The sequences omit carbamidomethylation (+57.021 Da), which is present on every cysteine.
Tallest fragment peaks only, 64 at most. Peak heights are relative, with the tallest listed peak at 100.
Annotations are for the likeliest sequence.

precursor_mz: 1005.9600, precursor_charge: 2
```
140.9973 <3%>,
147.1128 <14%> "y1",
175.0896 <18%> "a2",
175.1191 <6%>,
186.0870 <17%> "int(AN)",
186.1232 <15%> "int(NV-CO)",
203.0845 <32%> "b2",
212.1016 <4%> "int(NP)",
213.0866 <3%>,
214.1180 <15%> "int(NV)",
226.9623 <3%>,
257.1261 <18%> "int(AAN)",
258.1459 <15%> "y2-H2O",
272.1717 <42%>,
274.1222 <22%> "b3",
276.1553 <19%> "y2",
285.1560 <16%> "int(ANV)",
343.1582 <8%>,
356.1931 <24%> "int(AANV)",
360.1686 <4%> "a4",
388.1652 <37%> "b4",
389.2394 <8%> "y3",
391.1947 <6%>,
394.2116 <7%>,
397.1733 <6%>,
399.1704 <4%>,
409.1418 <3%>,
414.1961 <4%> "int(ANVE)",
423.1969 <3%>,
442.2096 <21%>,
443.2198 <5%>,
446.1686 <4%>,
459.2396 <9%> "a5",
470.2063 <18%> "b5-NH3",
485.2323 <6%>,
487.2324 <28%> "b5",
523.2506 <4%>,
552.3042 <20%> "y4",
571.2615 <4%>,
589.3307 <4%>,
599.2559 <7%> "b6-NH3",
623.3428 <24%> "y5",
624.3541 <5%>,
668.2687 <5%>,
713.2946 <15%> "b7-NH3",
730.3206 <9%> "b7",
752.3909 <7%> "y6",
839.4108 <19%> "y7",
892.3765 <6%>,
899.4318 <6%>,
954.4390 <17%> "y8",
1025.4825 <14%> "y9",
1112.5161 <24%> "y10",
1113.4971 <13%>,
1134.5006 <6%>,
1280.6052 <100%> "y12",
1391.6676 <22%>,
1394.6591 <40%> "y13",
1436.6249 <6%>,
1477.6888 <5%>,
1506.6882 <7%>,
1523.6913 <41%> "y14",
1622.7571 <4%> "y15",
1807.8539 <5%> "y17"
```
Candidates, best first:
#1 MAANVENPASADSEAYIEK with an M+1 precursor (fairly confident, 90%)
Modified residues: none | Chemical formula: C84H132N22O33S | Calculated monoisotopic mass: 2008.9048 Da | Intensity explained: 75% | Bond coverage: 16 of 18 | Protein match: Kinesin-like protein KIF13B (KIF13B, Q9NQT8) | Species: Homo sapiens | Observed mass: 2009.905 Da (M+1 peak) | Order not shown by the fragments: M1-A2, P8-A9

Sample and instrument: The biological material was derived from Homo sapiens. Recorded for this sample: material: erythroid cells differentiated from umbilical cord blood; fraction: SCX fraction 2; method: label-free, Q Exactive. The protein sample was treated with trypsin for digestion. The fragmentation method was HCD.